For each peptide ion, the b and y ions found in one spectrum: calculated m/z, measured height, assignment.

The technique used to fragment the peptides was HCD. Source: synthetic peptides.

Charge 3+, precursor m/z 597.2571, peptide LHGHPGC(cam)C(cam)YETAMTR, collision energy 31
mz: 1514.597 intensity: 4 ion: b13, mz: 1345.533 intensity: 9 ion: y11, mz: 1248.481 intensity: 8 ion: y10, mz: 1031.428 intensity: 9 ion: y8, mz: 871.398 intensity: 34 ion: y7, mz: 808.326 intensity: 2 ion: b14++,
mz: 770.310 intensity: 3 ion: y13++, mz: 708.334 intensity: 20 ion: y6, mz: 673.270 intensity: 10 ion: y11++, mz: 606.240 intensity: 1 ion: b10++, mz: 599.305 intensity: 13 ion: b6, mz: 596.233 intensity: 4 ion: y9++,
mz: 579.292 intensity: 79 ion: y5, mz: 541.718 intensity: 15 ion: b9++, mz: 460.187 intensity: 24 ion: b8++, mz: 445.231 intensity: 21 ion: b4, mz: 407.207 intensity: 7 ion: y3, mz: 380.171 intensity: 1 ion: b7++,
mz: 308.172 intensity: 9 ion: b3, mz: 290.150 intensity: 5 ion: y5++, mz: 276.167 intensity: 4 ion: y2, mz: 251.150 intensity: 29 ion: b2, mz: 175.119 intensity: 100 ion: y1

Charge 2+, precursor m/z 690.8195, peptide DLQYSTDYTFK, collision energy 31
mz: 1152.521 intensity: 4 ion: y9, mz: 1024.462 intensity: 41 ion: y8, mz: 861.399 intensity: 49 ion: y7, mz: 823.347 intensity: 3 ion: b7, mz: 774.367 intensity: 12 ion: y6, mz: 708.320 intensity: 5 ion: b6,
mz: 673.319 intensity: 81 ion: y5, mz: 633.306 intensity: 7 ion: y10++, mz: 558.292 intensity: 16 ion: y4, mz: 512.735 intensity: 2 ion: y8++, mz: 395.229 intensity: 39 ion: y3, mz: 357.177 intensity: 49 ion: b3,
mz: 294.181 intensity: 21 ion: y2, mz: 229.118 intensity: 66 ion: b2, mz: 147.113 intensity: 100 ion: y1

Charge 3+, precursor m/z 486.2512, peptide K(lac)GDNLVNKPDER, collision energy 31
mz: 941.505 intensity: 3 ion: b8, mz: 857.448 intensity: 11 ion: y7, mz: 813.410 intensity: 3 ion: b7, mz: 758.379 intensity: 31 ion: y6, mz: 699.367 intensity: 5 ion: b6, mz: 644.336 intensity: 6 ion: y5,
mz: 628.815 intensity: 24 ion: y11++, mz: 600.304 intensity: 30 ion: y10++, mz: 600.299 intensity: 30 ion: b5, mz: 577.296 intensity: 8 ion: b10++, mz: 542.791 intensity: 14 ion: y9++, mz: 516.241 intensity: 74 ion: y4,
mz: 471.256 intensity: 2 ion: b8++, mz: 379.693 intensity: 6 ion: y6++, mz: 373.172 intensity: 20 ion: b3, mz: 322.672 intensity: 4 ion: y5++, mz: 304.162 intensity: 100 ion: y2, mz: 300.653 intensity: 6 ion: b5++,
mz: 258.624 intensity: 17 ion: y4++, mz: 258.145 intensity: 22 ion: b2, mz: 175.119 intensity: 100 ion: y1

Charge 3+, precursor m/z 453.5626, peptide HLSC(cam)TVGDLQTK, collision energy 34
mz: 760.420 intensity: 10 ion: y7, mz: 661.352 intensity: 100 ion: y6, mz: 604.330 intensity: 7 ion: y5, mz: 599.261 intensity: 30 ion: b5, mz: 498.213 intensity: 19 ion: b4, mz: 489.303 intensity: 19 ion: y4,
mz: 431.237 intensity: 7 ion: y8++, mz: 376.219 intensity: 12 ion: y3, mz: 338.182 intensity: 37 ion: b3, mz: 300.134 intensity: 22 ion: b5++, mz: 251.150 intensity: 73 ion: b2, mz: 248.160 intensity: 25 ion: y2,
mz: 147.113 intensity: 73 ion: y1

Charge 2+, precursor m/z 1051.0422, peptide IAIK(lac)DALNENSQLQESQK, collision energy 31
mz: 1803.872 intensity: 5 ion: y15, mz: 1603.756 intensity: 48 ion: y14, mz: 1417.692 intensity: 40 ion: y12, mz: 1369.696 intensity: 4 ion: b12, mz: 1304.608 intensity: 100 ion: y11, mz: 1190.565 intensity: 46 ion: y10,
mz: 1154.605 intensity: 7 ion: b10, mz: 1061.522 intensity: 36 ion: y9, mz: 1040.562 intensity: 14 ion: b9, mz: 958.982 intensity: 5 ion: y16++, mz: 947.479 intensity: 50 ion: y8, mz: 902.440 intensity: 36 ion: y15++,
mz: 870.444 intensity: 6 ion: b15++, mz: 860.447 intensity: 28 ion: y7, mz: 732.389 intensity: 11 ion: y6, mz: 684.393 intensity: 63 ion: b6, mz: 619.305 intensity: 80 ion: y5, mz: 613.356 intensity: 79 ion: b5,
mz: 498.329 intensity: 46 ion: b4, mz: 491.246 intensity: 52 ion: y4, mz: 362.203 intensity: 75 ion: y3, mz: 298.213 intensity: 10 ion: b3, mz: 275.171 intensity: 25 ion: y2, mz: 185.128 intensity: 42 ion: b2,
mz: 147.113 intensity: 40 ion: y1

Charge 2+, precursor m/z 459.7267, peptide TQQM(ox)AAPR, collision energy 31
mz: 817.398 intensity: 4 ion: y7, mz: 689.340 intensity: 100 ion: y6, mz: 647.282 intensity: 1 ion: b6, mz: 561.281 intensity: 44 ion: y5, mz: 505.208 intensity: 5 ion: b4, mz: 414.246 intensity: 40 ion: y4,
mz: 409.203 intensity: 6 ion: y7++, mz: 358.172 intensity: 11 ion: b3, mz: 345.174 intensity: 6 ion: y6++, mz: 343.209 intensity: 28 ion: y3, mz: 281.144 intensity: 7 ion: y5++, mz: 272.172 intensity: 55 ion: y2,
mz: 230.114 intensity: 69 ion: b2, mz: 207.627 intensity: 1 ion: y4++, mz: 175.119 intensity: 19 ion: y1

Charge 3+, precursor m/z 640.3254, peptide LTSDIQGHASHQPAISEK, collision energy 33
mz: 1443.698 intensity: 5 ion: b14, mz: 1261.628 intensity: 13 ion: y12, mz: 1204.607 intensity: 8 ion: y11, mz: 1067.548 intensity: 21 ion: y10, mz: 996.511 intensity: 19 ion: y9, mz: 909.479 intensity: 7 ion: y8,
mz: 903.442 intensity: 56 ion: y17++, mz: 852.919 intensity: 100 ion: y16++, mz: 822.410 intensity: 12 ion: b16++, mz: 809.403 intensity: 16 ion: y15++, mz: 772.420 intensity: 10 ion: y7, mz: 751.889 intensity: 25 ion: y14++,
mz: 722.352 intensity: 6 ion: b14++, mz: 695.347 intensity: 12 ion: y13++, mz: 686.834 intensity: 30 ion: b13++, mz: 644.361 intensity: 99 ion: y6, mz: 631.318 intensity: 34 ion: y12++, mz: 602.807 intensity: 7 ion: y11++,
mz: 574.278 intensity: 5 ion: b11++, mz: 547.309 intensity: 14 ion: y5, mz: 476.271 intensity: 10 ion: y4, mz: 417.198 intensity: 19 ion: b4, mz: 363.187 intensity: 54 ion: y3, mz: 276.155 intensity: 13 ion: y2,
mz: 215.139 intensity: 39 ion: b2, mz: 147.113 intensity: 40 ion: y1

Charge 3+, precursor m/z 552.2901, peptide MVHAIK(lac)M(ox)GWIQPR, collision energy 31
mz: 1255.633 intensity: 1 ion: b10, mz: 1142.549 intensity: 1 ion: b9, mz: 956.469 intensity: 2 ion: b8, mz: 903.451 intensity: 2 ion: y7, mz: 899.448 intensity: 1 ion: b7, mz: 762.411 intensity: 5 ion: y12++,
mz: 756.415 intensity: 8 ion: y6, mz: 752.412 intensity: 3 ion: b6, mz: 699.394 intensity: 5 ion: y5, mz: 628.320 intensity: 1 ion: b10++, mz: 571.778 intensity: 1 ion: b9++, mz: 552.296 intensity: 100 ion: b5,
mz: 552.287 intensity: 100 ion: y8++, mz: 513.314 intensity: 18 ion: y4, mz: 478.738 intensity: 1 ion: b8++, mz: 450.228 intensity: 3 ion: b7++, mz: 439.212 intensity: 9 ion: b4, mz: 400.230 intensity: 10 ion: y3,
mz: 376.710 intensity: 2 ion: b6++, mz: 368.175 intensity: 6 ion: b3, mz: 272.172 intensity: 9 ion: y2, mz: 257.161 intensity: 1 ion: y4++, mz: 220.110 intensity: 1 ion: b4++, mz: 200.619 intensity: 1 ion: y3++,
mz: 175.119 intensity: 12 ion: y1

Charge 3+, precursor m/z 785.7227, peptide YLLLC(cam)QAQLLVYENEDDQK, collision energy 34
mz: 1252.569 intensity: 29 ion: y10, mz: 1139.485 intensity: 55 ion: y9, mz: 1103.592 intensity: 37 ion: b9, mz: 1040.417 intensity: 100 ion: y8, mz: 990.508 intensity: 56 ion: b8, mz: 877.353 intensity: 49 ion: y7,
mz: 862.449 intensity: 15 ion: b7, mz: 748.311 intensity: 41 ion: y6, mz: 634.268 intensity: 12 ion: y5, mz: 505.225 intensity: 26 ion: y4, mz: 503.323 intensity: 15 ion: b4, mz: 390.239 intensity: 24 ion: b3,
mz: 390.198 intensity: 26 ion: y3, mz: 277.155 intensity: 74 ion: b2, mz: 275.171 intensity: 25 ion: y2, mz: 253.116 intensity: 20 ion: y4++, mz: 147.113 intensity: 49 ion: y1

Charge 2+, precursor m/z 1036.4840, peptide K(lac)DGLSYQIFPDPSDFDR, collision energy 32
mz: 1756.818 intensity: 2 ion: y15, mz: 1699.796 intensity: 3 ion: y14, mz: 1499.680 intensity: 8 ion: y12, mz: 1336.642 intensity: 4 ion: b11, mz: 1336.617 intensity: 4 ion: y11, mz: 1208.558 intensity: 30 ion: y10,
mz: 1095.474 intensity: 55 ion: y9, mz: 977.494 intensity: 7 ion: b8, mz: 948.406 intensity: 33 ion: y8, mz: 864.410 intensity: 3 ion: b7, mz: 736.326 intensity: 100 ion: y6, mz: 573.288 intensity: 7 ion: b5,
mz: 552.241 intensity: 2 ion: y4, mz: 548.241 intensity: 1 ion: y9++, mz: 486.256 intensity: 12 ion: b4, mz: 437.214 intensity: 2 ion: y3, mz: 373.172 intensity: 27 ion: b3, mz: 316.150 intensity: 12 ion: b2,
mz: 175.119 intensity: 18 ion: y1

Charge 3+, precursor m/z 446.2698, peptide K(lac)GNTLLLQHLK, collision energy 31
mz: 965.614 intensity: 1 ion: y8, mz: 864.567 intensity: 3 ion: y7, mz: 751.482 intensity: 69 ion: y6, mz: 699.404 intensity: 6 ion: b6, mz: 638.398 intensity: 69 ion: y5, mz: 595.848 intensity: 1 ion: b10++,
mz: 586.320 intensity: 35 ion: b5, mz: 568.843 intensity: 9 ion: y10++, mz: 539.306 intensity: 4 ion: b9++, mz: 525.314 intensity: 41 ion: y4, mz: 483.311 intensity: 4 ion: y8++, mz: 473.235 intensity: 100 ion: b4,
mz: 397.256 intensity: 42 ion: y3, mz: 376.245 intensity: 13 ion: y6++, mz: 372.188 intensity: 22 ion: b3, mz: 350.205 intensity: 5 ion: b6++, mz: 319.703 intensity: 15 ion: y5++, mz: 293.663 intensity: 4 ion: b5++,
mz: 263.161 intensity: 3 ion: y4++, mz: 260.197 intensity: 22 ion: y2, mz: 258.145 intensity: 7 ion: b2, mz: 199.132 intensity: 2 ion: y3++, mz: 147.113 intensity: 30 ion: y1

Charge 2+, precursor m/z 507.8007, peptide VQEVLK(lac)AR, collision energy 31
mz: 915.526 intensity: 9 ion: y7, mz: 840.483 intensity: 1 ion: b7, mz: 787.467 intensity: 100 ion: y6, mz: 769.445 intensity: 3 ion: b6, mz: 658.425 intensity: 36 ion: y5, mz: 559.356 intensity: 29 ion: y4,
mz: 456.245 intensity: 5 ion: b4, mz: 446.272 intensity: 26 ion: y3, mz: 357.177 intensity: 18 ion: b3, mz: 329.716 intensity: 1 ion: y5++, mz: 280.182 intensity: 1 ion: y4++, mz: 246.156 intensity: 9 ion: y2,
mz: 228.134 intensity: 60 ion: b2, mz: 175.119 intensity: 36 ion: y1